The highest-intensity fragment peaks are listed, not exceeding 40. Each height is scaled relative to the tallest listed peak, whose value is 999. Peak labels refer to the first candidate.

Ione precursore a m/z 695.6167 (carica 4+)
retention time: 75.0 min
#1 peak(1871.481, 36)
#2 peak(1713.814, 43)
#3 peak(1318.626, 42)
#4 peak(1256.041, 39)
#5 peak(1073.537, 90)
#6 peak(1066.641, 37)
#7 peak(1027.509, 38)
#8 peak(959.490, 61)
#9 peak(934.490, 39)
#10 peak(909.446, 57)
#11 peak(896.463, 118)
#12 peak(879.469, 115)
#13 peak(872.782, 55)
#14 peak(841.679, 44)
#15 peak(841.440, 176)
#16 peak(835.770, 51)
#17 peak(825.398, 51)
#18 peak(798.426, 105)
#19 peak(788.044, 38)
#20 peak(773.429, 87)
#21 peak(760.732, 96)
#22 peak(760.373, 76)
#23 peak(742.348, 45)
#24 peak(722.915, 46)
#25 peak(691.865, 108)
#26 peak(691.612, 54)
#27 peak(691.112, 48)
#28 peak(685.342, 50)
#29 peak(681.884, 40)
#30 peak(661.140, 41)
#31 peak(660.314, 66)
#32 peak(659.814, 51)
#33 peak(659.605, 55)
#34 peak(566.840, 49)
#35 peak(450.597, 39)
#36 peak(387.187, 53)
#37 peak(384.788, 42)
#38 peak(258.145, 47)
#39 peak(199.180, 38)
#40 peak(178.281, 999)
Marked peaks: 773.429 (y7), 959.490 (y9), 1073.537 (y10), 1318.626 (y12), 659.814 (y12 2+), 909.446 (y17 2+), 1027.509 (y19 2+), 685.342 (y19 3+), 760.732 (y21 3+), 798.426 (y22 3+), 841.440 (y23 3+), 659.605 (y24 4+), 258.145 (b3), 387.187 (b4), 566.840 (b11 2+), 681.884 (b13 2+), 691.112 (parent-H2O 4+), 660.314 (y12 2+ M+1)
Candidate sequences: {"SGIELLIHVGLETVNMNGEGFTAHIK": 0.90}
Mods: none
Error: +0.1 ppm
Bond coverage: 12 of 25
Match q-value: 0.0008
Protein: Phosphotransferase enzyme IIA component PtsA (ptsA, P50829)
Protein's organism: Bacillus subtilis
Observed mass: 2778.438 Da
Order not fixed by the main ion series: S1-G2, H8-V9, G10-L11, E12-T13, N15-M16, G18-E19, G20-K26

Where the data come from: Taxon: Bacillus subtilis subsp. subtilis str. 168. Sample conditions: strain: 168; material: cells, soluble proteome; treatment: in-cell crosslinking with DSSO; extract: crosslinked peptides enriched by cation exchange and size exclusion chromatography. Digestion of the proteins employed trypsin. Recorded on Orbitrap Fusion Lumos.